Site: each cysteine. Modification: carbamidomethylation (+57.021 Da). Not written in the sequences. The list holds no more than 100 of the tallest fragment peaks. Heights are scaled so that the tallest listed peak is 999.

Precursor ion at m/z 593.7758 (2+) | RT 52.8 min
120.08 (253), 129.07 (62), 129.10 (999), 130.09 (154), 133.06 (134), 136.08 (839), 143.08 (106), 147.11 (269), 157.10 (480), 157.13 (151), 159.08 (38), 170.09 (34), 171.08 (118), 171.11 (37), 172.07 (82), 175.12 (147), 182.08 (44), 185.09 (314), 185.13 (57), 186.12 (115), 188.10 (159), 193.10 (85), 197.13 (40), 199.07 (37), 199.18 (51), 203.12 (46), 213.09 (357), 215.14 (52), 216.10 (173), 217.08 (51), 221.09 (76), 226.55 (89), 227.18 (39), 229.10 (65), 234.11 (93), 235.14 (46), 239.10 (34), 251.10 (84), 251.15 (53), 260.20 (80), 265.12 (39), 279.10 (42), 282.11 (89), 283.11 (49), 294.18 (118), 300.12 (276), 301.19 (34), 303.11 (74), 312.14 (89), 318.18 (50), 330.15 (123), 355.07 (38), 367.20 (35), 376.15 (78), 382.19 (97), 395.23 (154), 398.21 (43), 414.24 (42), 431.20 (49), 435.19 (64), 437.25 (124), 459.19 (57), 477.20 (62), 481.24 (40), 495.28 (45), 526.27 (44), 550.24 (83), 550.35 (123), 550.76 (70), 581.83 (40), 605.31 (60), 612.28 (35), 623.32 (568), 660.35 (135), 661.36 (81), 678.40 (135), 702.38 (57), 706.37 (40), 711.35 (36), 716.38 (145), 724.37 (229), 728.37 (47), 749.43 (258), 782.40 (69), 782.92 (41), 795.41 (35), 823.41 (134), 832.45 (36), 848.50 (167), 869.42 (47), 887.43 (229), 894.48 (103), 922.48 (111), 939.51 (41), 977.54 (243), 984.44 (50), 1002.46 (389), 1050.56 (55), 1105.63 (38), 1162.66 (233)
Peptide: SPDYTPMTFK, confident, 99%
Modifications: none; Formula: C54H79N11O17S; Bond coverage: 8 of 9; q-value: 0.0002; Protein match: Ribonuclease R (rnr, H9UB40); Residues: 13-22; Species: Fervidobacterium pennivorans; Precursor neutral mass: 1185.537 Da; Stretches of unproven order: S1-P2
Fragment matches: 120.08 = F immonium, 129.10 = y1-18, 130.09 = y1-17, 136.08 = Y immonium, 147.11 = y1, 157.10 = a2, 185.09 = b2, 282.11 = b3-18, 294.18 = y2, 300.12 = b3, 312.14 = int(TPM-18), 330.15 = int(TPM), 376.15 = int(PDY), 395.23 = y3, 526.27 = y4, 605.31 = y5-18, 623.32 = y5, 724.37 = y6, 869.42 = y7-18, 887.43 = y7, 984.44 = y8-18, 1002.46 = y8
Likely also present: NTGNMVGKEVAQIYVR (3+, m/z 593.64): 175.12 = y1, 216.10 = b2, 437.25 = y3, 678.40 = y5, 749.43 = y6, 848.50 = y7, 977.54 = y8, 1162.66 = y10

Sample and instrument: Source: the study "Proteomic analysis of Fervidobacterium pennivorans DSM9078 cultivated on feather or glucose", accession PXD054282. In terms of species, the sample is from Fervidobacterium pennivorans DSM 9078. Recorded for this sample: strain: DSM 9078; genome: CP003260. Enzymatic digestion was performed using trypsin. Data were collected on Orbitrap Exploris 480.